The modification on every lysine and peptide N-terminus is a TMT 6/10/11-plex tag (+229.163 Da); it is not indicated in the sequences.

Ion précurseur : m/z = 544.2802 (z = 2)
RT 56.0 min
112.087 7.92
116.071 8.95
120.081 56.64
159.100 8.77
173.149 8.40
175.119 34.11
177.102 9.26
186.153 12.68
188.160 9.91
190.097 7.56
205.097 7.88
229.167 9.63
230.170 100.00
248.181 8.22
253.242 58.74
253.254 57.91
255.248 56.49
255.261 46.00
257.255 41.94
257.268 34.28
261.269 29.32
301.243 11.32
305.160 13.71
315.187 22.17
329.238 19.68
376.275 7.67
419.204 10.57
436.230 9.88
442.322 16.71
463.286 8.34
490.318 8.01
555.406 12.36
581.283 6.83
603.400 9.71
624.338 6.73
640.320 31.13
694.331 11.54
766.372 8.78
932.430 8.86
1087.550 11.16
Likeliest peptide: W[Dioxidation]GFGGFR, probability 0.90
Mods: dioxidation on W1; Elemental formula: C49[13C]4H71N12[15N]O12; Monoisotopic mass: 1086.5450 Da; Error: +0.8 ppm; Intensity explained: 34%; Bonds covered: 4 of 6; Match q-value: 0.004; From protein: Glycine-rich protein (KIW84_020940, A0A9D5B8M5); Position in protein: 57-63; Species: Pisum sativum; Neutral mass: 1086.546 Da
Ion assignments: Imm-R-NH3 = 112.087; Imm-F = 120.081; y1 = 175.119; intact tag = 230.170; y2-NH3 = 305.160; y4-NH3 = 419.204; y4 = 436.230; a3 = 624.338; y6 = 640.320; b5 = 766.372; p = 1087.550

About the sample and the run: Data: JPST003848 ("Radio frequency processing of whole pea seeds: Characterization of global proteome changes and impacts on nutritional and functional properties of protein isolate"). The biological material was derived from Lathyrus oleraceus subsp. oleraceus. Conditions of this sample: material: seed protein isolate. The digest was prepared with trypsin. MS used: Q Exactive.